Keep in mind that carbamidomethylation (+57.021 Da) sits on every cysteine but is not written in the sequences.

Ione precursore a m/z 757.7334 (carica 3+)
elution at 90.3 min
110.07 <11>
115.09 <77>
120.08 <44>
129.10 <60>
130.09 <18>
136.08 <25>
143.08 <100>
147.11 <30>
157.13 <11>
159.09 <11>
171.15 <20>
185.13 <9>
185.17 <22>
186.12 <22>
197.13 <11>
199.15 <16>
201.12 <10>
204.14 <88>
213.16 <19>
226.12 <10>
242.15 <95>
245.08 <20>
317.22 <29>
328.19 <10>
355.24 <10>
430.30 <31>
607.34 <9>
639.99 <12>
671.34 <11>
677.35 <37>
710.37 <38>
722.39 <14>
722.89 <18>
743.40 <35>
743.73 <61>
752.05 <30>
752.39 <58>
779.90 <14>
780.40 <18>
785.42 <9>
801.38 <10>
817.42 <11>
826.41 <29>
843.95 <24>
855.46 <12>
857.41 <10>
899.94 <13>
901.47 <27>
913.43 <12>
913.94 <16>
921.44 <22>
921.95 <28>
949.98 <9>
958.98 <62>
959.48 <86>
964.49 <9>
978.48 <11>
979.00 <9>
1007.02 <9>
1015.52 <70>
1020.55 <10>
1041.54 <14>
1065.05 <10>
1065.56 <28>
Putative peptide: [+43.0058]-VVLDDKDYFLFRDGDILGK [near certain]
Modifications: carbamylation on the N-terminus; Elemental formula: C104H159N25O32; Calculated mass: 2270.1583 Da; Bond coverage: 12 of 18; Source protein: 10 kDa heat shock protein, mitochondrial (HSPE1, P61604); Protein positions: 81-99; Species: Homo sapiens; Measured neutral mass: 2270.178 Da; Order taken from the database: Y8-L10, F11-D15
Fragment matches: 115.09 = a1; 120.08 = F immonium; 129.10 = y1-H2O; 130.09 = y1-NH3; 136.08 = Y immonium; 143.08 = b1; 147.11 = y1; 185.17 = VL-CO internal; 186.12 = y2-H2O; 204.14 = y2; 213.16 = VL internal; 242.15 = b2; 317.22 = y3; 328.19 = VLD internal; 355.24 = b3; 430.30 = y4; 677.35 = y17³⁺; 710.37 = y18³⁺; 722.39 = y12²⁺; 722.89 = y12²⁺ isotope; 752.05 = p-NH3³⁺; 752.39 = p-NH3³⁺ isotope; 779.90 = y13²⁺; 780.40 = y13²⁺ isotope; 826.41 = b13-H2O²⁺; 843.95 = y14²⁺; 901.47 = y15²⁺; 921.44 = b15²⁺; 921.95 = b15²⁺ isotope; 949.98 = y16-H2O²⁺; 958.98 = y16²⁺; 959.48 = y16²⁺ isotope; 1015.52 = y17²⁺; 1020.55 = y9; 1065.05 = y18²⁺

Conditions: Sample origin: Homo sapiens. Sample conditions: extract: whole proteome; method: triplex SILAC (light/medium/heavy), basic reversed-phase fractionation, Q Exactive; silac mix: light DMSO, medium lenalidomide 1 uM, heavy lenalidomide 10 uM; fraction: 14. Proteins were digested with trypsin. Dissociation method: HCD.